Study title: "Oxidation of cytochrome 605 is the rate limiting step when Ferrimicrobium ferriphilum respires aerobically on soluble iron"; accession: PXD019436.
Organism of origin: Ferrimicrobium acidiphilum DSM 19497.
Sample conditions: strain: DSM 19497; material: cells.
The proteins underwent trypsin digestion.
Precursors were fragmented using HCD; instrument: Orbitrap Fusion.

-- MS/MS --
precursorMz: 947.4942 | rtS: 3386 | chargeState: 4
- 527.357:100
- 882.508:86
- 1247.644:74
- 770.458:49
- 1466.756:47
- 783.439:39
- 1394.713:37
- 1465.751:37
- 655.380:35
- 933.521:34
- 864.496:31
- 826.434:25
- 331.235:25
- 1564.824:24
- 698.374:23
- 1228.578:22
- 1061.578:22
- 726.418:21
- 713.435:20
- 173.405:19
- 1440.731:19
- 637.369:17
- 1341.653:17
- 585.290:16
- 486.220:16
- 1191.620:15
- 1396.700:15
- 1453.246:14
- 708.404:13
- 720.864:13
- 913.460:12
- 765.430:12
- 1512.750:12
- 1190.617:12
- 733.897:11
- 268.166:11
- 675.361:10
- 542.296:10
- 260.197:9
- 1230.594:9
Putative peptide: IAATAAGVAGVPGTTEVLQSADEIVAFGEQYGWPVAIK
Match probability: 0.90
PTMs: none; Formula: C172H268N42O54; Precursor error: -1.0 ppm; Backbone bonds with an ion: 16 of 37; Protein match: biotin carboxylase (accA1, A0A0D8FYI1); Neutral mass: 3785.948 Da
Fragment matches:
m/z 260.197: y2
m/z 331.235: y3
m/z 527.357: y5
m/z 713.435: y6
m/z 770.458: y7
m/z 933.521: y8
m/z 1061.578: y9
m/z 1190.617: y10
m/z 1247.644: y11
m/z 1394.713: y12
m/z 1465.751: y13
m/z 1564.824: y14
m/z 1453.246: y27++
m/z 655.380: b8
m/z 726.418: b9
m/z 783.439: b10
m/z 882.508: b11
m/z 637.369: b8-H2O
m/z 708.404: b9-H2O
m/z 765.430: b10-H2O
m/z 864.496: b11-H2O
m/z 268.166: int(PVA)
m/z 486.220: int(PGTTE)
m/z 585.290: int(PGTTEV)
m/z 1191.620: y10 isotope
m/z 1466.756: y13 isotope